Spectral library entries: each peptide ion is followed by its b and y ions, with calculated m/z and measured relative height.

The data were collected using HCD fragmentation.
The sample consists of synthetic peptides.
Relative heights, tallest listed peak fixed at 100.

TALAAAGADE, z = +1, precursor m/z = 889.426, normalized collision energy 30
-----
148.060: 6 y1
173.092: 32 b2
263.087: 53 y2
286.176: 89 b3
334.124: 16 y3
357.213: 79 b4
391.146: 24 y4
428.250: 100 b5
462.183: 62 y5
499.287: 40 b6
533.220: 52 y6
556.309: 49 b7
604.257: 20 y7
627.346: 17 b8
717.341: 6 y8
-----

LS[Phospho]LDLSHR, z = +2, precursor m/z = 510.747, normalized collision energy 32
-----
175.119: 32 y1
256.651: 9 y4²⁺
281.090: 7 b2
312.178: 17 y2
314.164: 12 y5²⁺
370.706: 5 y6²⁺
399.210: 68 y3
512.294: 81 y4
627.321: 100 y5
740.405: 23 y6
907.403: 4 y7
-----

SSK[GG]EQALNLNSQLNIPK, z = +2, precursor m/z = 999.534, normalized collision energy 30
-----
147.113: 9 y1
244.166: 100 y2
357.250: 12 y3
417.209: 26 b3
471.293: 16 y4
546.252: 18 b4
584.377: 12 y5
643.820: 2 b11²⁺
674.310: 12 b5
712.435: 5 y6
745.348: 17 b6
799.467: 15 y7
858.432: 18 b7
912.502: 7 y15²⁺
913.510: 27 y8
926.482: 3 b16²⁺
956.018: 2 y16²⁺
972.474: 7 b8
1026.594: 23 y9
1085.559: 14 b9
1140.637: 48 y10
1199.601: 4 b10
1253.721: 31 y11
1286.634: 2 b11
1324.758: 27 y12
1452.817: 16 y13
1527.776: 3 b13
1581.859: 11 y14
1641.819: 3 b14
1754.903: 5 b15
-----

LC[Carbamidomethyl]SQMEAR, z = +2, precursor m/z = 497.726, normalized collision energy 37
-----
175.119: 15 y1
246.156: 29 y2
274.122: 11 b2
375.199: 9 y3
489.213: 4 b4
506.239: 20 y4
634.298: 16 y5
721.330: 100 y6
881.360: 35 y7
-----

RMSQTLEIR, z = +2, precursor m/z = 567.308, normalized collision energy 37
-----
175.119: 63 y1
288.203: 100 y2
503.239: 8 b4
530.330: 4 y4
604.287: 15 b5
631.377: 6 y5
717.371: 17 b6
759.436: 7 y6
846.414: 82 b7
959.498: 10 b8
977.508: 23 y8
-----